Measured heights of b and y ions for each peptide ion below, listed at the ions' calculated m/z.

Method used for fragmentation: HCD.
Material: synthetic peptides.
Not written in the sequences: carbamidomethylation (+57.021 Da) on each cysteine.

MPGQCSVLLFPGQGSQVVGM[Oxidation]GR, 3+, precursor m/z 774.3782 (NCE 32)
175.119		84 y1
232.140		16 y2
379.176		18 y3
436.197		46 y4
453.727		8 y9++
517.756		7 y10++
535.266		33 y5
574.211		1 b5
594.793		100 y12++
634.334		26 y6
668.327		17 y13++
762.393		8 y7
781.411		4 y15++
849.425		17 y8
874.462		79 y17++
906.446		55 y9
954.477		3 y18++
1034.505		11 y10
1047.017		7 y20++
1091.526		11 y11
1188.579		42 y12
1287.622		5 b12
1335.647		5 y13

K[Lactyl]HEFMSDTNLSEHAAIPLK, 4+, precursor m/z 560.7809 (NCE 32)
147.113		84 y1
179.128		1 y3++
260.197		10 y2
307.650		2 b4++
338.182		39 b2
357.250		72 y3
373.171		9 b5++
375.237		13 y7++
388.166		2 b9+++
416.687		10 b6++
439.758		4 y8++
467.225		46 b3
470.253		1 y13+++
470.334		5 y4
474.200		1 b7++
483.274		17 y9++
524.724		1 b8++
539.816		23 y10++
541.371		4 y5
567.251		8 b14+++
596.838		18 y11++
612.408		13 y6
614.293		100 b4
638.287		1 b10++
647.362		25 y12++
704.875		4 y13++
745.334		17 b5
746.325		8 b12++
748.391		14 y14++
749.467		10 y7
813.911		1 y15++
814.854		2 b13++
832.366		9 b6
878.509		7 y8
887.446		1 y16++
947.393		14 b7
965.541		19 y9
1048.440		1 b8
1078.625		2 y10
1192.668		1 y11

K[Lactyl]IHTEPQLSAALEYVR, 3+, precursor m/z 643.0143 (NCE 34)
175.119		27 y1
274.187		6 y2
314.207		4 b2
341.182		5 b5++
389.708		20 b6++
437.251		30 y3
451.266		19 b3
453.738		24 b7++
510.280		10 b8++
552.314		8 b4
553.796		6 b9++
566.293		56 y4
589.314		3 b10++
679.377		60 y5
681.357		74 b5
750.414		74 y6
778.409		13 b6
821.452		58 y7
906.468		68 b7
908.484		100 y8
1019.552		5 b8
1021.568		31 y9
1149.626		2 y10
1248.658		3 b11

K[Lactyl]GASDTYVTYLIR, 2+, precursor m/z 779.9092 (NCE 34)
175.119		64 y1
258.145		66 b2
288.203		61 y2
329.182		100 b3
398.180		3 b7++
401.287		13 y3
416.214		12 b4
531.241		12 b5
564.350		15 y4
665.398		38 y5
764.466		39 y6
795.352		5 b7
927.530		44 y7
1028.578		74 y8
1143.604		61 y9
1230.636		86 y10
1301.674		51 y11
1358.695		76 y12

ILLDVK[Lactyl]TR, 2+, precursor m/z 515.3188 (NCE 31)
175.119		32 y1
227.175		64 b2
276.167		5 y2
288.179		1 y4++
340.259		1 b3
345.693		1 y5++
455.286		7 b4
458.777		1 y7++
476.283		12 y3
575.351		32 y4
690.378		60 y5
803.462		100 y6
916.546		21 y7

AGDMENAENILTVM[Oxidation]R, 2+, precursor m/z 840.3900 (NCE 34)
129.066		7 b2
175.119		55 y1
244.093		100 b3
322.154		19 y2
375.133		13 b4
421.223		26 y3
504.176		19 b5
522.270		44 y4
618.219		9 b6
635.354		49 y5
689.256		11 b7
862.482		29 y7
991.524		40 y8
1062.561		35 y9
1176.604		44 y10
1305.647		20 y11

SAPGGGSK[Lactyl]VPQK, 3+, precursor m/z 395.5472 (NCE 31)
147.113		87 y1
159.076		36 b2
186.616		2 y3++
236.150		6 y4++
275.171		24 y2
370.172		1 b5
372.224		100 y3
436.745		4 y8++
471.293		22 y4
513.783		50 y10++
514.226		63 b7
671.409		2 y5
714.342		6 b8
813.410		5 b9
872.484		5 y8
929.505		9 y9

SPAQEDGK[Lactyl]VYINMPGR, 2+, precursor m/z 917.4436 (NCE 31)
175.119		26 y1
185.092		36 b2
232.140		11 y2
256.129		32 b3
329.193		100 y3
384.188		23 b4
443.201		2 b8++
460.234		20 y4
513.230		28 b5
574.267		47 b10++
574.277		47 y5
628.257		22 b6
685.279		3 b7
687.361		36 y6
753.351		1 b13++
789.883		2 y13++
850.424		56 y7
873.928		8 y15++
885.395		9 b8
949.492		41 y8
984.463		11 b9
1147.527		2 b10
1149.609		15 y9
1206.630		29 y10
1260.611		4 b11
1321.657		31 y11
1450.699		23 y12
1505.694		3 b13
1578.758		6 y13
1649.795		5 y14

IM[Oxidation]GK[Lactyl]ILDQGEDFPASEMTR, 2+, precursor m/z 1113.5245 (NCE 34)
175.119		56 y1
261.127		42 b2
318.148		20 b3
407.207		24 y3
518.264		79 b4
623.282		28 y5
631.348		26 b5
791.372		78 y7
938.440		100 y8
1053.467		23 y9
1239.531		56 y11
1367.590		37 y12
1482.617		49 y13
1595.701		47 y14

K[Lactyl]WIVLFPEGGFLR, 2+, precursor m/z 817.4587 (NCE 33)
175.119		100 y1
387.203		38 b2
500.287		15 b3
549.314		13 y5
730.403		70 b12++
775.410		43 y7
922.478		25 y8
1035.562		51 y9
1134.631		52 y10
1199.646		21 b10
1247.715		36 y11

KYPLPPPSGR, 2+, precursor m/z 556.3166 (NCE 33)
175.119		6 y1
257.143		8 y5++
292.166		11 b2
305.669		89 y6++
362.211		1 y7++
410.737		4 y8++
416.225		6 y4
492.269		2 y9++
502.302		2 b4
513.278		16 y5
599.355		1 b5
610.331		87 y6
723.415		8 y7
820.468		100 y8
983.531		10 y9

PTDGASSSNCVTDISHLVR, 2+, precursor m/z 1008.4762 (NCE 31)
175.119		70 y1
199.108		18 b2
274.187		44 y2
314.135		45 b3
371.156		21 b4
387.271		34 y3
442.193		41 b5
524.330		40 y4
529.225		24 b6
600.314		1 y10++
611.362		100 y5
616.257		9 b7
657.335		3 y11++
700.851		2 y12++
703.289		8 b8
724.446		84 y6
744.367		10 y13++
787.883		13 y14++
817.332		15 b9
823.402		10 y15++
839.473		33 y7
851.912		55 y16++
871.886		1 b17++
909.426		28 y17++
921.420		3 b18++
940.521		71 y8
959.950		25 y18++
977.363		9 b10
1039.589		38 y9
1076.431		7 b11
1177.479		8 b12
1199.620		37 y10
1292.506		27 b13
1313.663		32 y11
1400.695		42 y12
1405.590		8 b14
1487.727		43 y13
1492.622		1 b15
1574.759		43 y14
1629.681		4 b16
1645.796		5 y15
1702.818		12 y16
1742.765		7 b17
1817.845		7 y17
1841.833		14 b18
1918.892		1 y18

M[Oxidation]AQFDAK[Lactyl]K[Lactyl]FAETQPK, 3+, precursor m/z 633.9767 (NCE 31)
147.113		29 y1
219.080		19 b2
244.166		72 y2
347.138		25 b3
372.224		7 y3
410.714		2 y7++
473.272		27 y4
494.207		13 b4
510.772		12 y8++
540.755		2 b8++
602.314		35 y5
609.234		11 b5
610.830		3 y9++
673.352		100 y6
680.271		39 b6
777.396		3 y12++
820.420		67 y7
877.409		41 b14++
880.387		28 b7
1020.536		20 y8
1080.503		9 b8
1427.651		1 b11